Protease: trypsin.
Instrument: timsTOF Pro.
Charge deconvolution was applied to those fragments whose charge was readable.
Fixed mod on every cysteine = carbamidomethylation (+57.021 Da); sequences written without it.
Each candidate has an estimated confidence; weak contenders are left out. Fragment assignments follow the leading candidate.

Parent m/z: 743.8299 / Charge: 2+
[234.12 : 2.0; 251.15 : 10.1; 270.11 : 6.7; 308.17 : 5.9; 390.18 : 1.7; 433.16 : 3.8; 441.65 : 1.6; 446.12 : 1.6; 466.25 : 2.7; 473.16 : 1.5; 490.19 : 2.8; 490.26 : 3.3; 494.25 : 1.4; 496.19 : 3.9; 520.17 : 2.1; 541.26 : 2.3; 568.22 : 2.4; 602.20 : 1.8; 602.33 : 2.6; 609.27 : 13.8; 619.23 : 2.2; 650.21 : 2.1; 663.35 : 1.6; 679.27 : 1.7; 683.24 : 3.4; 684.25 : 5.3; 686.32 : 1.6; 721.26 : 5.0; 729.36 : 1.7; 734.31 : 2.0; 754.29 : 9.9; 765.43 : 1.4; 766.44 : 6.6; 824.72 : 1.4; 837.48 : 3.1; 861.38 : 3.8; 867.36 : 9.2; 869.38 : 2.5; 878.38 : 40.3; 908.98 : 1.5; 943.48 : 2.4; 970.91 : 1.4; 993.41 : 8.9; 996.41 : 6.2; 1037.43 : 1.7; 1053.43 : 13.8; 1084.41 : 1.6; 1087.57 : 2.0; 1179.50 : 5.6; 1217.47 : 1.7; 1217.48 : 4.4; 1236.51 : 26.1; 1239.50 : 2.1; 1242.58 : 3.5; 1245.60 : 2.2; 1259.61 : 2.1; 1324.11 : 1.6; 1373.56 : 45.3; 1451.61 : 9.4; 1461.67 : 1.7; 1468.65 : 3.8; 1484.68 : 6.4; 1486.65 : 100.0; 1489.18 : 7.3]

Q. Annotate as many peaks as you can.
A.
mz,ion
1486.65,precursor
1373.56,y11
878.38,y7
1236.51,y10
609.27,b5
251.15,b2
993.41,y8
308.17,b3
1179.50,y9
496.19,internal-HGWD
490.26,y4
466.25,a4
494.25,b4

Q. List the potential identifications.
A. IHGWDPCMSEVR
How sure: very strong, 99%

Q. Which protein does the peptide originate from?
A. Predicted gene 4787 (Gm4787, B2RUD9), residues 397 to 408.

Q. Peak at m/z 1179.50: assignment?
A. The peak at m/z 1179.50 is assigned to y9, which represents the last 9 residues (WDPCMSEVR), charge 1+.

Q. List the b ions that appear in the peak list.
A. b2, b3, b4 and b5.